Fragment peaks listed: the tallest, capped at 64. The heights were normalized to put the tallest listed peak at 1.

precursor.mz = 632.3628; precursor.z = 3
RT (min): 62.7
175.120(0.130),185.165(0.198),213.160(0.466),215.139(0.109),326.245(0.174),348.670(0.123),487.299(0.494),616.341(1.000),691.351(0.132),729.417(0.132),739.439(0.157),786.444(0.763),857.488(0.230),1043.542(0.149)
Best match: LVLIGQDLDAAGLEAQLR (99%)
PTMs: none; Calculated monoisotopic mass: 1894.0524 Da; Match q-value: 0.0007; Neutral mass: 1894.067 Da; Order taken from the database: L1-V2, I4-D7, D9-A10, A15-L17
Ions assigned:
175.120(0.130) <y1>,185.165(0.198) <a2>,213.160(0.466) <b2>,215.139(0.109) <unknown>,326.245(0.174) <b3>,348.670(0.123) <unknown>,487.299(0.494) <y4>,616.341(1.000) <y5>,691.351(0.132) <y13-H2O^2+>,729.417(0.132) <y6>,739.439(0.157) <b7>,786.444(0.763) <y7>,857.488(0.230) <y8>,1043.542(0.149) <y10>

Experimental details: Digestion of the proteins employed trypsin. For these measurements the instrument was Q Exactive.